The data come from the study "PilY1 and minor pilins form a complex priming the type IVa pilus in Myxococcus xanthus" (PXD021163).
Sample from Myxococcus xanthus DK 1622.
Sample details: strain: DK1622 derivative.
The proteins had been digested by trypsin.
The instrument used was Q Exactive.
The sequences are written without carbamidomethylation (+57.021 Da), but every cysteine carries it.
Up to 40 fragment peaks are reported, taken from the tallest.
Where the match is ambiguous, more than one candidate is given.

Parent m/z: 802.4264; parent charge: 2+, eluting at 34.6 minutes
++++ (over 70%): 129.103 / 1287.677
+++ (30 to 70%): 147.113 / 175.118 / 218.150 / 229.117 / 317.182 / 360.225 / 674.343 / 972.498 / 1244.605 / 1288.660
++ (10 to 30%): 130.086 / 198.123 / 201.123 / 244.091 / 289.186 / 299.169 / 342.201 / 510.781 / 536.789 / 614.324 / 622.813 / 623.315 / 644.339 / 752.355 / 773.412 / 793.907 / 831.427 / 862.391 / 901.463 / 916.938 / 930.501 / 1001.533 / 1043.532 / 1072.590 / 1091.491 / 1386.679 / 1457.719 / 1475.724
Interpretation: KSTPFAAQVAAGDAAAK
Certainty: 99%
Alternative assignments: none found
Modified residues: none
Molecular formula: C70H114N20O23
Calculated mass: 1602.8366 Da
Precursor error: +1.0 ppm
Intensity explained: 82%
Bond coverage: 13 of 16
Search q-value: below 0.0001
Protein: Small ribosomal subunit protein uS11 (rpsK, Q1D750)
Measured neutral mass: 1602.838 Da
Residues whose order the peaks leave open: S2-T3, P4-F5, G12-D13
Assigned peaks: 129.10 (y1-H2O), 130.09 (y1-NH3), 147.11 (y1), 198.12 (b2-H2O), 201.12 (y2-NH3), 218.15 (y2), 244.09 (internal AGD), 289.19 (y3), 299.17 (b3-H2O), 317.18 (b3), 360.23 (y4), 536.79 (b11^2), 614.32 (b6-H2O), 622.81 (b13^2), 623.32 (b13^2 13C), 644.34 (y14^2), 674.34 (y8), 773.41 (y9), 793.91 (precursor-NH3^2), 831.43 (b8), 901.46 (y10), 930.50 (b9), 972.50 (y11), 1001.53 (b10), 1043.53 (y12), 1072.59 (b11), 1244.61 (b13), 1287.68 (y14), 1386.68 (b15), 1457.72 (b16), 1475.72 (y16)